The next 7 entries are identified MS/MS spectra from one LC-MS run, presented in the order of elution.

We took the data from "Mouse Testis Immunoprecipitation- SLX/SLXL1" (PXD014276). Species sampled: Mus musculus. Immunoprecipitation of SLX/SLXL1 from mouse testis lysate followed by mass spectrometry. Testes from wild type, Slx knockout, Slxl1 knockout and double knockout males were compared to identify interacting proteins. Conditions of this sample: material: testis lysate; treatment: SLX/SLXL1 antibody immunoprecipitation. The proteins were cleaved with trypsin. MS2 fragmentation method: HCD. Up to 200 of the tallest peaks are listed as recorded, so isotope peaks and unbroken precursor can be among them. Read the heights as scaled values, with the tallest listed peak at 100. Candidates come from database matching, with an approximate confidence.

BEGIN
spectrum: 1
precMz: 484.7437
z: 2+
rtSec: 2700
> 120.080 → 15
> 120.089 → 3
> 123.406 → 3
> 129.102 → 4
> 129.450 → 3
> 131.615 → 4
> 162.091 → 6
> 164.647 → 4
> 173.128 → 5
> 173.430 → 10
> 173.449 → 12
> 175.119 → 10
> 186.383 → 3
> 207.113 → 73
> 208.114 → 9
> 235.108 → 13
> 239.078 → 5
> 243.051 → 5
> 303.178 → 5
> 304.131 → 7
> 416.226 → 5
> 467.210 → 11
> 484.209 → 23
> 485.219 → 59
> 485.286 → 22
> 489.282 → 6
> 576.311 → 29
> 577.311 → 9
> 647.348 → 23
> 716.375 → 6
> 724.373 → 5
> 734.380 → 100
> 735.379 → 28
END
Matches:
1) SFSASSVQR, very strong
Intensity explained: 63%
Bonds covered: 6 of 8
Peaks accounted for: 734.38 (y7), 207.11 (a2), 576.31 (y5), 735.38 (y7 M+1), 647.35 (y6), 120.08 (F immonium), 235.11 (b2), 175.12 (y1), 208.11 (a2 M+1), 577.31 (y5 M+1), 304.13 (b3-H2O), 489.28 (y4), 716.38 (y7-H2O), 303.18 (y2)

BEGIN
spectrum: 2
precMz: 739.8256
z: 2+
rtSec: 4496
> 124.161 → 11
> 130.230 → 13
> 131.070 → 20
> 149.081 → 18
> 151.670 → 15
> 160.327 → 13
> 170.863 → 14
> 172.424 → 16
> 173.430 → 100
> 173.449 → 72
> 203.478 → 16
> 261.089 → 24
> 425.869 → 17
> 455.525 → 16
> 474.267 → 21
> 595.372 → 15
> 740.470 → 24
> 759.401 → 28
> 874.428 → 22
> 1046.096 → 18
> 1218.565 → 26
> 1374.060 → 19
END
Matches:
1) MEENTDAVDELGR, strong
Intensity explained: 23%
Bonds covered: 4 of 12
Peaks accounted for: 759.40 (y7), 1218.57 (y11), 261.09 (b2), 874.43 (y8), 474.27 (y4)

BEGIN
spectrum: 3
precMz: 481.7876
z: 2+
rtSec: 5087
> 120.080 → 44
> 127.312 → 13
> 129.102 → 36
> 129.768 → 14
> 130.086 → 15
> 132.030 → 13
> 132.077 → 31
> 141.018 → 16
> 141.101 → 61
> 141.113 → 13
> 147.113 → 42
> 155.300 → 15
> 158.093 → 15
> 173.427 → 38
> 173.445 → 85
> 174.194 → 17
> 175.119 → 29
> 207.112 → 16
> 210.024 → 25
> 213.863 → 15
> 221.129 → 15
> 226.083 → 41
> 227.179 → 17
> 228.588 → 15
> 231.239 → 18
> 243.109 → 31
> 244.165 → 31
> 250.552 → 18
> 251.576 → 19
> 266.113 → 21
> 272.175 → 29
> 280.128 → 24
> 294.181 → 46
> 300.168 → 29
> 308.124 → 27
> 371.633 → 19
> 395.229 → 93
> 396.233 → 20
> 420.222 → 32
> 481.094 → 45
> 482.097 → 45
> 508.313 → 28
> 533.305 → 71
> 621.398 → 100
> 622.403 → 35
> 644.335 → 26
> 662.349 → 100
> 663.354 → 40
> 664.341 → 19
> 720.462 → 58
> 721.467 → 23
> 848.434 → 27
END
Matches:
1) NQVLITFK, very strong
Intensity explained: 36%
Bonds covered: 6 of 7
Peaks accounted for: 621.40 (y5), 395.23 (y3), 720.46 (y6), 294.18 (y2), 120.08 (F immonium), 147.11 (y1), 226.08 (b2-NH3), 129.10 (y1-H2O), 622.40 (y5 M+1), 243.11 (b2), 508.31 (y4), 721.47 (y6 M+1), 396.23 (y3 M+1), 130.09 (y1-NH3)

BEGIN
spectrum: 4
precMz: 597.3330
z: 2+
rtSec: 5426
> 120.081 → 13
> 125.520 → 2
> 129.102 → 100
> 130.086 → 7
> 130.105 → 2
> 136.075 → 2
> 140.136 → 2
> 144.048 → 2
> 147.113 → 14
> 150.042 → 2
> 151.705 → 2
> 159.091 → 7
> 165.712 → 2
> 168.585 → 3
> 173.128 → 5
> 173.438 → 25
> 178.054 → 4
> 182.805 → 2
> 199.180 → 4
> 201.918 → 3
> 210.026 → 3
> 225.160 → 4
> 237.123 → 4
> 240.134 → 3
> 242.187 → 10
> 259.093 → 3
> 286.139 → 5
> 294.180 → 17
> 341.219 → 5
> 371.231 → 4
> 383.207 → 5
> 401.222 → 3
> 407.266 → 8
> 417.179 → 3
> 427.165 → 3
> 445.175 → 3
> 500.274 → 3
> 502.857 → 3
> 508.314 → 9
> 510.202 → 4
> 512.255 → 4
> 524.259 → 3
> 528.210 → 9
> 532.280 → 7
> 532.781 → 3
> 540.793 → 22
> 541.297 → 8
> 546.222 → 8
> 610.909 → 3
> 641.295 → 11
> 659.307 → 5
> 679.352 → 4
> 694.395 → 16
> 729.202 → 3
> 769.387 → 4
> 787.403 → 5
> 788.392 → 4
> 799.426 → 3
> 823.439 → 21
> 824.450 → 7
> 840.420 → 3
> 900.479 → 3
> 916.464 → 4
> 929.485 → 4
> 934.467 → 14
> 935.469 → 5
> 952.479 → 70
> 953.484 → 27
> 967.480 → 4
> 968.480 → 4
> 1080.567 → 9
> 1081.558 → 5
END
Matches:
1) LKEEWTLFK, very strong
Intensity explained: 73%
Bonds covered: 8 of 8
Peaks accounted for: 129.10 (y1-H2O), 952.48 (y7), 953.48 (y7 M+1), 540.79 (y8(2+)), 823.44 (y6), 294.18 (y2), 694.40 (y5), 934.47 (y7-H2O), 147.11 (y1), 120.08 (F immonium), 242.19 (b2), 1080.57 (y8), 508.31 (y4), 541.30 (y8(2+) M+1), 546.22 (internal EEWT), 407.27 (y3), 532.28 (y8-NH3(2+)), 159.09 (W immonium), 130.09 (y1-NH3), 935.47 (y7-H2O M+1), 787.40 (b6), 383.21 (internal WTL-H2O), 371.23 (b3), 769.39 (b6-H2O), 225.16 (b2-NH3), 900.48 (b7), 445.18 (internal EEW), 427.17 (internal EEW-H2O), 532.78 (y8-NH3(2+) M+1), 417.18 (internal EWT), 401.22 (internal WTL), 500.27 (b4), 259.09 (internal EE), 130.11 (y1-H2O M+1)

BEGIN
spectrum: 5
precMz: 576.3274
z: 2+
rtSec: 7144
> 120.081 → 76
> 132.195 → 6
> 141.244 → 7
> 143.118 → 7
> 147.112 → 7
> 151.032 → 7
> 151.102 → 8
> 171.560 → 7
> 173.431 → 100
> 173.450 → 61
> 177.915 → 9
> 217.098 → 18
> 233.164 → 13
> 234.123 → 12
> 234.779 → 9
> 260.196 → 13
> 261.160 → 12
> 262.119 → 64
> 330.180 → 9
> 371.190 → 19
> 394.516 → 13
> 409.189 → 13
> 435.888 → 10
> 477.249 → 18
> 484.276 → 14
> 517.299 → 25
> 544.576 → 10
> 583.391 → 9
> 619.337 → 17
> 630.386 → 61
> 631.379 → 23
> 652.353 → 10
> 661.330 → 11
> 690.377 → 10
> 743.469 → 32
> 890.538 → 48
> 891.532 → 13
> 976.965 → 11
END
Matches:
1) FNFIIEQIK, very strong
Intensity explained: 48%
Bonds covered: 6 of 8
Peaks accounted for: 120.08 (F immonium), 262.12 (b2), 630.39 (y5), 890.54 (y7), 743.47 (y6), 517.30 (y4), 484.28 (internal IIEQ), 409.19 (b3), 260.20 (y2), 233.16 (internal FI-CO), 261.16 (internal FI), 234.12 (a2), 147.11 (y1)

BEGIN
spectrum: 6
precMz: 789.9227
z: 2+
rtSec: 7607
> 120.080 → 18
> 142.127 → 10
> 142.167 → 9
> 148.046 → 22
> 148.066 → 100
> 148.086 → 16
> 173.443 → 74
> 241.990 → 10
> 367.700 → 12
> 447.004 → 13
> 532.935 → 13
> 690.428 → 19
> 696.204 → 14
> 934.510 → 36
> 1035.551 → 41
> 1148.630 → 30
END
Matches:
1) ISTELTDEALFIAR, strong
Intensity explained: 33%
Bonds covered: 4 of 13
Peaks accounted for: 1035.55 (y9), 934.51 (y8), 1148.63 (y10), 690.43 (y6), 120.08 (F immonium)

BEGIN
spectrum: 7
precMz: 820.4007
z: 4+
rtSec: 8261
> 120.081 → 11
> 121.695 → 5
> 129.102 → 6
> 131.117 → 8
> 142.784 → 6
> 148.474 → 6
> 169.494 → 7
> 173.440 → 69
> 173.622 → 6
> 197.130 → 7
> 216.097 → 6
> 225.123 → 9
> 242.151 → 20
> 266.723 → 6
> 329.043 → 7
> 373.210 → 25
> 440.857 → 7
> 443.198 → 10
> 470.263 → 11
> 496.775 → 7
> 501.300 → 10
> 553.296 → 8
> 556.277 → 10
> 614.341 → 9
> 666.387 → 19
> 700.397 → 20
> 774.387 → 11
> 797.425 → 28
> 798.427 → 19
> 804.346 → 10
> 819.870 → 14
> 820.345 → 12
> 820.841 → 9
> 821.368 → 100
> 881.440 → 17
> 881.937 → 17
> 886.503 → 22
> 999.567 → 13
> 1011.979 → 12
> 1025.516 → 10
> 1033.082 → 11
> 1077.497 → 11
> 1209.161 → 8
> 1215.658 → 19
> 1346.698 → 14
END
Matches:
1) LQIDPVMVETMEMSQAEMTDLSVAQKPEK, strong
Intensity explained: 46%
Bonds covered: 13 of 28
Peaks accounted for: 797.43 (b7), 373.21 (y3), 886.50 (y8), 700.40 (y6), 242.15 (b2), 1215.66 (y11), 666.39 (b6), 798.43 (b7 M+1), 881.44 (y16(2+)), 881.94 (y16(2+) M+1), 1346.70 (y12), 999.57 (y9), 470.26 (b4), 501.30 (y4), 1025.52 (b9), 556.28 (internal PVMVE), 443.20 (internal DPVM), 225.12 (b2-NH3), 197.13 (internal PV), 216.10 (internal SQ), 129.10 (y1-H2O)